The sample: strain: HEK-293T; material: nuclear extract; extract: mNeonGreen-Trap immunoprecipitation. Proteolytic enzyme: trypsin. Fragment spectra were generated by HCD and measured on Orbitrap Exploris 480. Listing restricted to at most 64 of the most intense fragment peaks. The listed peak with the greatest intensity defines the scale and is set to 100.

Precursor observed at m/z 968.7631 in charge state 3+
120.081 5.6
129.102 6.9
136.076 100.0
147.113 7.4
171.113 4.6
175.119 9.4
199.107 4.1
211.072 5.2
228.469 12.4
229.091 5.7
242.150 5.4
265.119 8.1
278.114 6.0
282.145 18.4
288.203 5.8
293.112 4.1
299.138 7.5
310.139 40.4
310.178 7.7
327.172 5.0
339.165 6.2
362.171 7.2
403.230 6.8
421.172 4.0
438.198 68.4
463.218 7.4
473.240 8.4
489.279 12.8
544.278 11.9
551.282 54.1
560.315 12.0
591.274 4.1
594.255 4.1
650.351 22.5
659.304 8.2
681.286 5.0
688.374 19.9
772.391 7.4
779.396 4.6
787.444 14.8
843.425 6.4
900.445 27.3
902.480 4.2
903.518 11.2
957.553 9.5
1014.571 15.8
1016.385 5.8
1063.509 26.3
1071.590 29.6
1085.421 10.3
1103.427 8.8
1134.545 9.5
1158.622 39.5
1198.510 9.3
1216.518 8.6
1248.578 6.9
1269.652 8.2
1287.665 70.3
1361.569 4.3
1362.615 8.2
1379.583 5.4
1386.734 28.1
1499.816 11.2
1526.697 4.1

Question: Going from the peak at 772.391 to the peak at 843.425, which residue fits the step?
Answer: That is a gap of 71.034, so it matches alanine (A) (residue mass 71.037).

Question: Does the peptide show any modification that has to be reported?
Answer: The answer is no.

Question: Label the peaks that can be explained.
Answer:
| m/z | ion |
|---|---|
| 147.11 | y1 |
| 310.18 | y2 |
| 473.24 | y3 |
| 544.28 | y4 |
| 659.30 | y5 |
| 772.39 | y6 |
| 843.43 | y7 |
| 900.45 | y8 |
| 1063.51 | y9 |
| 1134.55 | y10 |
| 1248.58 | y11 |
| 1362.62 | y12 |
| 199.11 | b2 |
| 362.17 | b3 |
| 463.22 | b4 |
| 594.26 | b5 |
| 681.29 | b6 |
| 1103.43 | b10 |
| 1216.52 | b11 |
| 1379.58 | b12 |
| 129.10 | y1-H2O |
| 1085.42 | b10-H2O |
| 1198.51 | b11-H2O |
| 1361.57 | b12-H2O |
| 171.11 | a2 |
| 242.15 | internal-GAL |
| 136.08 | imm Y |

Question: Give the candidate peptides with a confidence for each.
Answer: TPYTMSYGDSLYYNNAYGALDAYYK 99%